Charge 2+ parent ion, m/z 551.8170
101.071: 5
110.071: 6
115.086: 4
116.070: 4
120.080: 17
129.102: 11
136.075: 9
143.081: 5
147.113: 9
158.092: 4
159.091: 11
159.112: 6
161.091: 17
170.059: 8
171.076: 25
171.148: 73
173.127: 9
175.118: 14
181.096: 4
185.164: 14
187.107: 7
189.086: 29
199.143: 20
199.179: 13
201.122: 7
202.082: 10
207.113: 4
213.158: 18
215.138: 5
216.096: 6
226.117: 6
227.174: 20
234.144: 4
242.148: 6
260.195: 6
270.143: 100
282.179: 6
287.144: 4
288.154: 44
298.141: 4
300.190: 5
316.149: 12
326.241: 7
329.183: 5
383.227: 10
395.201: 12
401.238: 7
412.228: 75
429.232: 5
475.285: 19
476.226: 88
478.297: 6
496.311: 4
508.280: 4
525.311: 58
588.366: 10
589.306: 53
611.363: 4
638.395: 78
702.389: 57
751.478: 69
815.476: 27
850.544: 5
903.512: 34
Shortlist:
- TSVLLLPM[Oxidation]GR (prob. 99%)
Molecular formula: C48H87N13O14S
Matched intensity: 64%
Bonds covered: 6 of 9
Neutral mass: 1101.619 Da
Peak annotations: {"158.092": "y1-NH3", "161.091": "a2", "171.076": "b2-H2O", "175.118": "y1", "189.086": "b2", "270.143": "b3-H2O", "282.179": "int(SVL-H2O)", "288.154": "b3", "300.190": "int(SVL)", "326.241": "int(VLL)", "383.227": "b4-H2O", "401.238": "b4", "412.228": "y4-CH4SO", "476.226": "y4", "496.311": "b5-H2O", "525.311": "y5-CH4SO", "589.306": "y5", "638.395": "y6-CH4SO", "702.389": "y6", "751.478": "y7-CH4SO", "815.476": "y7", "850.544": "y8-CH4SO"}

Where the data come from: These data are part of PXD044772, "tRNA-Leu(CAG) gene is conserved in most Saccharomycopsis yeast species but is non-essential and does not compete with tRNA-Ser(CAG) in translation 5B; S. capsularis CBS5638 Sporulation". Source species: Saccharomycopsis capsularis. The study asks whether the conserved tRNA-Leu(CAG) gene in Saccharomycopsis yeasts causes CUG codons to be read as leucine as well as serine, especially during meiosis and sporulation. This dataset holds label-free proteomics of sporulating Saccharomycopsis capsularis CBS5638 cultures, processed either as column-fractionated peptides or as whole cell lysates. The aim is to detect which amino acid is found at CUG codon sites. Experimental condition: strain: CBS5638; material: cells; treatment: sporulation; time: 24 days; medium: YM agar. Cleavage enzyme: trypsin. Mass spectrometer used: Q Exactive. Multiply charged fragments may be listed at their singly charged m/z, since the data were charge-deconvoluted.